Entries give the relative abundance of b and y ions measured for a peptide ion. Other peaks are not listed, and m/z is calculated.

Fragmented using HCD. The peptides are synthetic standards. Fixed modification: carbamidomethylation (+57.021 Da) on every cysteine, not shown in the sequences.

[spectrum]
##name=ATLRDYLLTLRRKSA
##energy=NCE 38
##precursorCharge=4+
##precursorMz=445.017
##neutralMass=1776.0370
| m/z (Th) | int | assignment |
| ----- | ----- | ----- |
| 173.092 | 13 | b2 |
| 177.087 | 6 | y2 |
| 279.156 | 1 | b5++ |
| 305.182 | 4 | y3 |
| 309.196 | 2 | y5++ |
| 365.738 | 3 | y6++ |
| 416.262 | 19 | y7++ |
| 442.277 | 3 | b4 |
| 461.283 | 5 | y4 |
| 472.804 | 50 | y8++ |
| 497.963 | 14 | y12+++ |
| 529.346 | 24 | y9++ |
| 534.326 | 6 | b13+++ |
| 535.658 | 98 | y13+++ |
| 557.304 | 14 | b5 |
| 563.337 | 12 | b14+++ |
| 569.341 | 100 | y14+++ |
| 610.877 | 22 | y10++ |
| 668.391 | 21 | y11++ |
| 720.367 | 9 | b6 |
| 746.441 | 2 | y12++ |
| 833.452 | 1 | b7 |

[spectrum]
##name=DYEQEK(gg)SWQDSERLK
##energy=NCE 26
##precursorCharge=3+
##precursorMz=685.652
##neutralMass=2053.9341
| m/z (Th) | int | assignment |
| ----- | ----- | ----- |
| 147.113 | 9 | y1 |
| 279.098 | 36 | b2 |
| 316.690 | 4 | y5++ |
| 374.203 | 4 | y6++ |
| 408.140 | 17 | b3 |
| 416.298 | 5 | y3 |
| 438.233 | 4 | y7++ |
| 531.272 | 10 | y8++ |
| 574.788 | 26 | y9++ |
| 632.373 | 14 | y5 |
| 695.857 | 36 | y10++ |
| 747.400 | 29 | y6 |
| 760.379 | 37 | y11++ |
| 824.408 | 55 | y12++ |
| 875.458 | 17 | y7 |
| 888.929 | 100 | y13++ |
| 907.379 | 8 | b6 |
| 1148.569 | 7 | y9 |

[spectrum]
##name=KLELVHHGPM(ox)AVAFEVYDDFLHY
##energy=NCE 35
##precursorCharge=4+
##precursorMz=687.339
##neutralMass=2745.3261
| m/z (Th) | int | assignment |
| ----- | ----- | ----- |
| 182.081 | 32 | y1 |
| 242.186 | 5 | b2 |
| 319.140 | 100 | y2 |
| 371.229 | 4 | b3 |
| 386.874 | 6 | b10+++ |
| 410.553 | 6 | b11+++ |
| 432.224 | 17 | y3 |
| 443.576 | 4 | b12+++ |
| 457.764 | 2 | b8++ |
| 467.255 | 3 | b13+++ |
| 484.313 | 3 | b4 |
| 486.709 | 10 | y7++ |
| 536.243 | 2 | y8++ |
| 579.293 | 11 | y4 |
| 579.808 | 17 | b10++ |
| 583.381 | 3 | b5 |
| 615.327 | 42 | b11++ |
| 664.861 | 56 | b12++ |
| 694.320 | 24 | y5 |
| 700.379 | 95 | b13++ |
| 720.440 | 5 | b6 |
| 773.914 | 37 | b14++ |
| 809.346 | 42 | y6 |
| 838.435 | 55 | b15++ |
| 857.499 | 5 | b7 |
| 887.969 | 11 | b16++ |
| 914.521 | 3 | b8 |
| 972.410 | 35 | y7 |
| 1071.478 | 8 | y8 |
| 1200.521 | 1 | y9 |

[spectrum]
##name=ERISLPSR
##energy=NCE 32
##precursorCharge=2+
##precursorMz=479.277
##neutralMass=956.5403
| m/z (Th) | int | assignment |
| ----- | ----- | ----- |
| 175.119 | 43 | y1 |
| 262.151 | 3 | y2 |
| 286.151 | 14 | b2 |
| 348.706 | 2 | b6++ |
| 359.204 | 31 | y3 |
| 399.235 | 2 | b3 |
| 414.756 | 100 | y7++ |
| 472.288 | 9 | y4 |
| 486.267 | 6 | b4 |
| 559.320 | 32 | y5 |
| 599.351 | 34 | b5 |
| 672.404 | 32 | y6 |
| 783.436 | 13 | b7 |

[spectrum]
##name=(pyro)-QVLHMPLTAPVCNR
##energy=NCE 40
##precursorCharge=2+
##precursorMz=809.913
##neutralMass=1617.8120
| m/z (Th) | int | assignment |
| ----- | ----- | ----- |
| 175.119 | 10 | y1 |
| 289.162 | 4 | y2 |
| 449.193 | 3 | y3 |
| 461.251 | 87 | b4 |
| 514.271 | 1 | y9++ |
| 592.291 | 8 | b5 |
| 645.314 | 17 | y5 |
| 716.351 | 9 | y6 |
| 817.398 | 10 | y7 |
| 930.483 | 6 | y8 |
| 1027.535 | 100 | y9 |
| 1158.576 | 18 | y10 |
| 1295.635 | 2 | y11 |

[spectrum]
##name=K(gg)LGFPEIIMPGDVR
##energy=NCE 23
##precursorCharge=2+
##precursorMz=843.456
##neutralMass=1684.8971
| m/z (Th) | int | assignment |
| ----- | ----- | ----- |
| 175.119 | 2 | y1 |
| 274.187 | 20 | y2 |
| 356.229 | 19 | b2 |
| 413.251 | 6 | b3 |
| 543.289 | 45 | y5 |
| 560.319 | 71 | b4 |
| 563.800 | 3 | y10++ |
| 674.329 | 23 | y6 |
| 786.414 | 14 | b6 |
| 787.413 | 13 | y7 |
| 899.499 | 10 | b7 |
| 900.497 | 8 | y8 |
| 1012.583 | 19 | b8 |
| 1029.540 | 2 | y9 |
| 1126.593 | 100 | y10 |
| 1143.623 | 35 | b9 |
| 1273.661 | 7 | y11 |
| 1330.682 | 31 | y12 |
| 1412.724 | 15 | b12 |

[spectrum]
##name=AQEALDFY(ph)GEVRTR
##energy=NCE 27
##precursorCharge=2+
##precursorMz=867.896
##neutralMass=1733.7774
| m/z (Th) | int | assignment |
| ----- | ----- | ----- |
| 175.119 | 21 | y1 |
| 200.103 | 61 | b2 |
| 276.167 | 19 | y2 |
| 329.146 | 58 | b3 |
| 400.183 | 51 | b4 |
| 432.268 | 18 | y3 |
| 513.267 | 23 | b5 |
| 531.336 | 24 | y4 |
| 554.253 | 53 | y8++ |
| 611.766 | 25 | y9++ |
| 628.294 | 35 | b6 |
| 660.379 | 7 | y5 |
| 668.308 | 31 | y10++ |
| 703.827 | 77 | y11++ |
| 717.400 | 43 | y6 |
| 768.348 | 72 | y12++ |
| 775.362 | 10 | b7 |
| 832.377 | 11 | y13++ |
| 960.430 | 44 | y7 |
| 1018.392 | 11 | b8 |
| 1107.498 | 100 | y8 |
| 1204.456 | 8 | b10 |
| 1222.525 | 83 | y9 |
| 1303.524 | 5 | b11 |
| 1335.609 | 38 | y10 |
| 1406.646 | 24 | y11 |
| 1459.625 | 8 | b12 |
| 1535.689 | 18 | y12 |
| 1560.673 | 3 | b13 |

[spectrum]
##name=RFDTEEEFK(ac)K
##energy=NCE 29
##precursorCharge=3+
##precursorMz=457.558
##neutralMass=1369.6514
| m/z (Th) | int | assignment |
| ----- | ----- | ----- |
| 147.113 | 100 | y1 |
| 159.113 | 3 | y2++ |
| 232.647 | 4 | y3++ |
| 304.177 | 22 | b2 |
| 317.218 | 66 | y2 |
| 419.204 | 78 | b3 |
| 464.287 | 78 | y3 |
| 520.251 | 90 | b4 |
| 593.329 | 50 | y4 |
| 649.294 | 96 | b5 |
| 722.372 | 53 | y5 |
| 778.337 | 36 | b6 |
| 907.379 | 3 | b7 |

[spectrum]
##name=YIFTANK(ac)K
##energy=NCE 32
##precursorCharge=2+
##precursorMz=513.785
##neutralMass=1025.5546
| m/z (Th) | int | assignment |
| ----- | ----- | ----- |
| 147.113 | 2 | y1 |
| 277.155 | 32 | b2 |
| 317.218 | 20 | y2 |
| 375.711 | 3 | y6++ |
| 424.223 | 2 | b3 |
| 431.261 | 17 | y3 |
| 502.298 | 26 | y4 |
| 603.346 | 35 | y5 |
| 750.414 | 100 | y6 |
| 863.499 | 6 | y7 |

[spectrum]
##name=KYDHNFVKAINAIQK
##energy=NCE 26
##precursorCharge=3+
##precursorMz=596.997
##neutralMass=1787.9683
| m/z (Th) | int | assignment |
| ----- | ----- | ----- |
| 147.113 | 24 | y1 |
| 275.171 | 21 | y2 |
| 329.651 | 11 | b5++ |
| 403.185 | 25 | b6++ |
| 407.193 | 19 | b3 |
| 443.279 | 24 | y8++ |
| 452.719 | 28 | b7++ |
| 492.814 | 12 | y9++ |
| 516.767 | 21 | b8++ |
| 552.285 | 35 | b9++ |
| 573.336 | 31 | y5 |
| 608.827 | 17 | b10++ |
| 623.369 | 11 | y11++ |
| 686.420 | 27 | y6 |
| 691.899 | 32 | y12++ |
| 701.367 | 43 | b12++ |
| 749.412 | 56 | y13++ |
| 757.457 | 64 | y7 |
| 757.909 | 44 | b13++ |
| 805.363 | 15 | b6 |
| 821.939 | 24 | b14++ |
| 830.944 | 100 | y14++ |
| 885.552 | 31 | y8 |
| 904.431 | 35 | b7 |
| 984.620 | 11 | y9 |

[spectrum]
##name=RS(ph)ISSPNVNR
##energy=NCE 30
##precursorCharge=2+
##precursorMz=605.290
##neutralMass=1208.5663
| m/z (Th) | int | assignment |
| ----- | ----- | ----- |
| 175.119 | 78 | y1 |
| 289.162 | 17 | y2 |
| 324.107 | 71 | b2 |
| 599.326 | 79 | y5 |
| 686.358 | 67 | y6 |
| 773.390 | 88 | y7 |
| 822.351 | 11 | b7 |
| 886.474 | 100 | y8 |
| 921.419 | 24 | b8 |
| 1035.462 | 40 | b9 |
| 1053.472 | 15 | y9 |

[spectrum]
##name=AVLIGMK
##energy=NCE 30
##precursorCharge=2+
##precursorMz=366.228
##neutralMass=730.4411
| m/z (Th) | int | assignment |
| ----- | ----- | ----- |
| 147.113 | 34 | y1 |
| 171.113 | 44 | b2 |
| 278.153 | 18 | y2 |
| 284.197 | 43 | b3 |
| 335.175 | 87 | y3 |
| 448.259 | 50 | y4 |
| 561.343 | 100 | y5 |
| 660.411 | 10 | y6 |

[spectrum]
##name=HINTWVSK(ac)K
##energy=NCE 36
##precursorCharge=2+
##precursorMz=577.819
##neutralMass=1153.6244
| m/z (Th) | int | assignment |
| ----- | ----- | ----- |
| 147.113 | 43 | y1 |
| 251.150 | 91 | b2 |
| 317.218 | 64 | y2 |
| 326.664 | 3 | b5++ |
| 365.193 | 10 | b3 |
| 404.250 | 100 | y3 |
| 466.241 | 16 | b4 |
| 503.319 | 41 | y4 |
| 652.320 | 17 | b5 |
| 689.398 | 18 | y5 |
| 751.389 | 17 | b6 |
| 790.446 | 18 | y6 |
| 838.421 | 9 | b7 |
| 904.489 | 65 | y7 |
| 1017.573 | 26 | y8 |